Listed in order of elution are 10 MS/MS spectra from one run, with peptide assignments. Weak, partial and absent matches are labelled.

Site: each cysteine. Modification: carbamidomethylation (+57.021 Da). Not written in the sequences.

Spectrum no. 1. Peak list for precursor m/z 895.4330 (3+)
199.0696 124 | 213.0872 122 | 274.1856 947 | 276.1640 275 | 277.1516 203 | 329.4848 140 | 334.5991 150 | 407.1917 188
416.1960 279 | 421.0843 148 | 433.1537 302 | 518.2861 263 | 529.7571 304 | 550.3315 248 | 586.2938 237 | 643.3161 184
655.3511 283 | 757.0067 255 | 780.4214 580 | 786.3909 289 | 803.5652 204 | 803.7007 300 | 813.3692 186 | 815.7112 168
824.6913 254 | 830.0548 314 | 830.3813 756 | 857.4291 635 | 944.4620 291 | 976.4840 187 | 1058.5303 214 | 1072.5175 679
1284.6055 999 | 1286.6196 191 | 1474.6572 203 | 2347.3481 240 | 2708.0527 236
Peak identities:
276.1640: y2
518.2861: y4
655.3511: y5
786.3909: y6
857.4291: y7
1072.5175: y9
1284.6055: y11
416.1960: b7^2
944.4620: b8
1058.5303: b9
529.7571: b9^2
586.2938: b10^2
643.3161: b11^2
813.3692: b7-H2O
407.1917: b7-H2O^2
213.0872: internal PD
Proposed sequence: HQHQQTAINLNNPDSQAMHLETR with an M+1 precursor - 90%; else HQHQQTAINLN(+0.98)NPDSQAMHLETR - 5%
Either deamidation, or the instrument picked a heavier isotope.

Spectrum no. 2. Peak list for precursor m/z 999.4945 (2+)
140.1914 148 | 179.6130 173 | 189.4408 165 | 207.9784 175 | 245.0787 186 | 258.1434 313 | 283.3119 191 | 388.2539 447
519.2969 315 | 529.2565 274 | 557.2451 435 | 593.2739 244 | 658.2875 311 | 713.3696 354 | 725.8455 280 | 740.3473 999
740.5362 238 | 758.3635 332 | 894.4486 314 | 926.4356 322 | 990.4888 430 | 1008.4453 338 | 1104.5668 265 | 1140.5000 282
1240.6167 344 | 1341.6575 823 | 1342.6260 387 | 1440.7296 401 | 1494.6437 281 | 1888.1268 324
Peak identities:
388.2539: y3
519.2969: y4
713.3696: y6
1240.6167: y10
1440.7296: y12
557.2451: b5
658.2875: b6
1008.4453: b9
258.1434: y2-NH3
990.4888: parent-NH3^2
Proposed sequence: ASFNHTVHNLYGHMLQK with an M+1 precursor - 99%

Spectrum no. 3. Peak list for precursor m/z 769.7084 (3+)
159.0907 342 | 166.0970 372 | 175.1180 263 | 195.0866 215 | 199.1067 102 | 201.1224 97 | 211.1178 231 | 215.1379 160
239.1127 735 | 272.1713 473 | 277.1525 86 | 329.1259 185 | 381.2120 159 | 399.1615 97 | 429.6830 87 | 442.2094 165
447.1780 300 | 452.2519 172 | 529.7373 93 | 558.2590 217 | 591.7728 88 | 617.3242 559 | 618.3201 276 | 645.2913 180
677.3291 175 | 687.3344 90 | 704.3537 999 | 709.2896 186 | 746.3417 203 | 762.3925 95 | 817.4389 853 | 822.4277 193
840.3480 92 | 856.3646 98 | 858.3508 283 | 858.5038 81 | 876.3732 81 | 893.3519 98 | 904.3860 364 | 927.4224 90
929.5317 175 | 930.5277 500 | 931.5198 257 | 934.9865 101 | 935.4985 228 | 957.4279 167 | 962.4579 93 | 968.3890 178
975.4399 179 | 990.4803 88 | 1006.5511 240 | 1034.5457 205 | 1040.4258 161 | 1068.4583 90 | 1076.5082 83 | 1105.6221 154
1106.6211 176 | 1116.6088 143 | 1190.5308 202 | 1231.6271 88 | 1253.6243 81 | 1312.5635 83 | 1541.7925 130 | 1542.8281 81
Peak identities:
617.3242: y6
704.3537: y7
817.4389: y8
930.5277: y9
1116.6088: y10
399.1615: b4
876.3732: b9
975.4399: b10
1190.5308: b12
201.1224: y2-NH3
687.3344: y7-NH3
858.3508: b9-H2O
429.6830: b9-H2O^2
957.4279: b10-H2O
529.7373: b11-H2O^2
159.0907: imm. W
Proposed sequence: SSHSSSTTTVTNWLISPTNSAK with an M+1 precursor - 50%; else SSHSSSTTTVTN(+0.98)WLISPTNSAK - 40%
Either deamidation, or the instrument picked a heavier isotope.

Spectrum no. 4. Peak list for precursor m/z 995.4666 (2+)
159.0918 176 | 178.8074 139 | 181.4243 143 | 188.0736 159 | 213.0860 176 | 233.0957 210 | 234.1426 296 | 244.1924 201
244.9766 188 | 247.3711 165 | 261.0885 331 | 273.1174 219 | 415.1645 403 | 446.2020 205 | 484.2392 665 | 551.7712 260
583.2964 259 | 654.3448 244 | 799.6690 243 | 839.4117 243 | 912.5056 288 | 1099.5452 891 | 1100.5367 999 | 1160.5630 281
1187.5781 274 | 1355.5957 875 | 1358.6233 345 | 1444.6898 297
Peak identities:
234.1426: y2
484.2392: y4
654.3448: y6
839.4117: y8
1099.5452: y10
261.0885: b2
415.1645: b4-H2O
233.0957: a2
446.2020: internal PYGQ
Proposed sequence: METALEQSPYGQAVSYSK with an M+1 precursor - 90%

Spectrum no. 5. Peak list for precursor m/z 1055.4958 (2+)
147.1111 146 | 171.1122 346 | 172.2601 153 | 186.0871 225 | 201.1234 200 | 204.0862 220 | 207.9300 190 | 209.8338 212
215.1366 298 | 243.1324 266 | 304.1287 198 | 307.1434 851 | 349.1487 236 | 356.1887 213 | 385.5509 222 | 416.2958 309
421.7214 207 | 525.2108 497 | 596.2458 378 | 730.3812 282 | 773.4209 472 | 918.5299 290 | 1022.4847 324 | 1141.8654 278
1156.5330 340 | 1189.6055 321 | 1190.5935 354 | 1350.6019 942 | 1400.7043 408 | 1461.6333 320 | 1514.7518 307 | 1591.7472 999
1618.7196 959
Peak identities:
147.1111: y1
307.1434: y2
525.2108: y4
596.2458: y5
171.1122: b2
356.1887: b4
349.1487: internal GQY
Proposed sequence: AVGQYIQGHDVTMLASMCK with an M+1 precursor - 65%; else AVGQYIQ(+0.98)GHDVTMLASMCK - 15%; else something unlisted - 20%
Either deamidation, or the instrument picked a heavier isotope.

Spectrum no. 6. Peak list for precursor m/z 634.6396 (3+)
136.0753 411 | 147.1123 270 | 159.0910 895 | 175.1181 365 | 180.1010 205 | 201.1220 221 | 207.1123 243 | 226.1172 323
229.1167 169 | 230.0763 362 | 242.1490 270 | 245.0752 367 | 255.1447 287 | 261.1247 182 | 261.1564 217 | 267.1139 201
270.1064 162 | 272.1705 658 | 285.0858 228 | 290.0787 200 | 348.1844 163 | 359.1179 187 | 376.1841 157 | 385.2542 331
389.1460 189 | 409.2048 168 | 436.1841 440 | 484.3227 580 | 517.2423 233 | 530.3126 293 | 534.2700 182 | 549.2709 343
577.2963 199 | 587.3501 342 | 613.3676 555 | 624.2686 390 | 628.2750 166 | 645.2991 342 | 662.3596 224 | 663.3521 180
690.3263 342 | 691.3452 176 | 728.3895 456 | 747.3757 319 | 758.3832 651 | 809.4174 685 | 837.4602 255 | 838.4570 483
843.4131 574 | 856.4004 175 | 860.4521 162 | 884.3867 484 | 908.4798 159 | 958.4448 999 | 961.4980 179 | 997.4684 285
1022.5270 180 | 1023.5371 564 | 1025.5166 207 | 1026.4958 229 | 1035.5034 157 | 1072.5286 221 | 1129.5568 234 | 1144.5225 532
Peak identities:
175.1181: y1
272.1705: y2
385.2542: y3
484.3227: y4
613.3676: y5
728.3895: y6
843.4131: y7
958.4448: y8
1144.5225: y9
517.2423: b4
645.2991: b5
758.3832: b6
255.1447: y2-NH3
628.2750: b5-NH3
389.1460: internal CEV
159.0910: imm. W
Proposed sequence: KCEVQIWDN(+0.98)DEVIPR - 99%

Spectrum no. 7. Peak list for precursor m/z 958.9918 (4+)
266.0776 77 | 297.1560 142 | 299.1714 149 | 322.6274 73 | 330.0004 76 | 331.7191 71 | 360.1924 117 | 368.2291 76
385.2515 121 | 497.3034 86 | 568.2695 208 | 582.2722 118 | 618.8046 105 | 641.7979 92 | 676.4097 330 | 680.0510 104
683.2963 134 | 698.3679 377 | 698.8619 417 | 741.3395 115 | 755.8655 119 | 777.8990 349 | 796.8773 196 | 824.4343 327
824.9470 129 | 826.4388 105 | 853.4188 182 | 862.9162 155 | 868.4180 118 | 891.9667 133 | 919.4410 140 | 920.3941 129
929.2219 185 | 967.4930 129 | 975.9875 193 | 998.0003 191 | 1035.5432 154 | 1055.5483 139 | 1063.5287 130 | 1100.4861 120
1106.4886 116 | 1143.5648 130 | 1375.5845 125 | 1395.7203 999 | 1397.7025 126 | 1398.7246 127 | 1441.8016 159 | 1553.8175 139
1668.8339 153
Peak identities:
385.2515: y3
676.4097: y5
1395.7203: y11
698.3679: y11^2
1553.8175: y13
1668.8339: y14
998.0003: y17^2
568.2695: b5
683.2963: b6
868.4180: b8
975.9875: b18^2
368.2291: y3-NH3
582.2722: b11-NH3^2
796.8773: b15-H2O^2
853.4188: b16-H2O^2
967.4930: b18-NH3^2
Proposed sequence: LDTTHN(+0.98)GKPSQETVTLLNVLDGTPTYDKDYKPLR with an M+2 precursor - 90%

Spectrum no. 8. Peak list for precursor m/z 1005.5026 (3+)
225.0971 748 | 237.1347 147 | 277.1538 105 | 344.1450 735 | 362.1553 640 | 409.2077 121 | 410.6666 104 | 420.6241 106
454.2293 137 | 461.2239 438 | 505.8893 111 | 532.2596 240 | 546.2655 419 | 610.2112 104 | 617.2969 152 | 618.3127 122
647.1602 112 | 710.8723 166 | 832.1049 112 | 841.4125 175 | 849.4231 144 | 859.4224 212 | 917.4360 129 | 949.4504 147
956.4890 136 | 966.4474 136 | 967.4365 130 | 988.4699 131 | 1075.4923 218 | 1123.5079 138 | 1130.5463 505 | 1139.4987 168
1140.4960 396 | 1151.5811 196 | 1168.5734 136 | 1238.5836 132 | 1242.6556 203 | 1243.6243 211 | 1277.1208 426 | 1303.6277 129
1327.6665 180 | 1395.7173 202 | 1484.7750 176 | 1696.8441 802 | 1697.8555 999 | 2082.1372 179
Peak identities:
409.2077: y3
546.2655: y4
617.2969: y5
859.4224: y7
988.4699: y8
1130.5463: y10
1243.6243: y11
1696.8441: y15
1277.1208: y23^2
225.0971: b2
362.1553: b3
461.2239: b4
532.2596: b5
966.4474: b9
841.4125: y7-H2O
344.1450: b3-H2O
237.1347: internal HV
454.2293: internal PIEN
1697.8555: y15 M+1
Proposed sequence: SHHVAFSAELTHPIENIAAEEIAHFDK with an M+1 precursor - 85%; else SHHVAFSAELTHPIEN(+0.98)IAAEEIAHFDK - 15%
Either deamidation, or the instrument picked a heavier isotope.

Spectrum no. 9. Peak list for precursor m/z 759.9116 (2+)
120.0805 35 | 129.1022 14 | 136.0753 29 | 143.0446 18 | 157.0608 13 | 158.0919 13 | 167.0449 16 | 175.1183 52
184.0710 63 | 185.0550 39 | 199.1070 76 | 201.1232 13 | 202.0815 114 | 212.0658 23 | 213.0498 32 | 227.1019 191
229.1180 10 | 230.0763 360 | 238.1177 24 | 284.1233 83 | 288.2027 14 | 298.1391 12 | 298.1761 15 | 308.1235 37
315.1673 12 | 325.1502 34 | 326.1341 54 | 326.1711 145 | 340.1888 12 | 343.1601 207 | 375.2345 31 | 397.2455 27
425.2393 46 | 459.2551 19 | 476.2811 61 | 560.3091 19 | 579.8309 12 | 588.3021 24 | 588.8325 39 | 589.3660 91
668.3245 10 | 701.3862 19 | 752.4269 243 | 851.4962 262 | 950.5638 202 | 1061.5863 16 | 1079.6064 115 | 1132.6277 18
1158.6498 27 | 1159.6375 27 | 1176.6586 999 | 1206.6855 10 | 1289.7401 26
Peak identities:
175.1183: y1
288.2027: y2
375.2345: y3
476.2811: y4
589.3660: y5
752.4269: y6
851.4962: y7
950.5638: y8
1079.6064: y9
1176.6586: y10
588.8325: y10^2
1289.7401: y11
230.0763: b2
343.1601: b3
668.3245: b6
158.0919: y1-NH3
459.2551: y4-NH3
1061.5863: y9-H2O
1158.6498: y10-H2O
1159.6375: y10-NH3
579.8309: y10-H2O^2
212.0658: b2-H2O
213.0498: b2-NH3
325.1502: b3-H2O
326.1341: b3-NH3
202.0815: a2
315.1673: a3
199.1070: internal PE-CO
201.1232: internal SI
227.1019: internal PE
229.1180: internal DL
326.1711: internal DLP
425.2393: internal PEVV
588.3021: internal PEVVY
701.3862: internal PEVVYL
136.0753: imm. Y
Proposed sequence: NDLPEVVYLTSIR - 99%

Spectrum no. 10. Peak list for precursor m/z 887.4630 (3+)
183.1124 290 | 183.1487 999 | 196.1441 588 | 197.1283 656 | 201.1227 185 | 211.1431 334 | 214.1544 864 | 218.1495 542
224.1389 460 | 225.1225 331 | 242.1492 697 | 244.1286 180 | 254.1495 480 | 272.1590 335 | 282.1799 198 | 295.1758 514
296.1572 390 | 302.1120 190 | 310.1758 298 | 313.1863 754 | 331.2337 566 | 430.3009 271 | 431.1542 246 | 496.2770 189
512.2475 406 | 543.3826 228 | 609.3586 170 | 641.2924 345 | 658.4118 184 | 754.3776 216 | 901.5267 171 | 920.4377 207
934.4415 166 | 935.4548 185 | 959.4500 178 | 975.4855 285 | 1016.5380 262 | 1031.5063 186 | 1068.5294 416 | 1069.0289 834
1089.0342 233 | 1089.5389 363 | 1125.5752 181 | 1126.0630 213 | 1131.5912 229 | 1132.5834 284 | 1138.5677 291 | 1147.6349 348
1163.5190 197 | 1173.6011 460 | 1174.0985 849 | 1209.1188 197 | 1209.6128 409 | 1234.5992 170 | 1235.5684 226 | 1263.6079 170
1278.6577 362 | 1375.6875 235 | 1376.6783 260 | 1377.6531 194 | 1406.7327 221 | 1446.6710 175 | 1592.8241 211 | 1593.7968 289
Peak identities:
1174.0985: y21^2
1209.6128: y22^2
242.1492: b2
313.1863: b3
224.1389: b2-H2O
225.1225: b2-NH3
295.1758: b3-H2O
296.1572: b3-NH3
214.1544: a2
Proposed sequence: LQAILDLEGVFSNQQQDTAQAITR with an M+1 precursor - 25%; else something unlisted - 75%

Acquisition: Source organism: Mytilus edulis. Sample details: material: digestive gland mitochondria; extract: phosphoprotein enrichment; treatment: hypoxia-reoxygenation (10 min anoxia, 15 min reoxygenation). The digest was prepared with trypsin. The mass spectrometer used for acquisition was Q Exactive.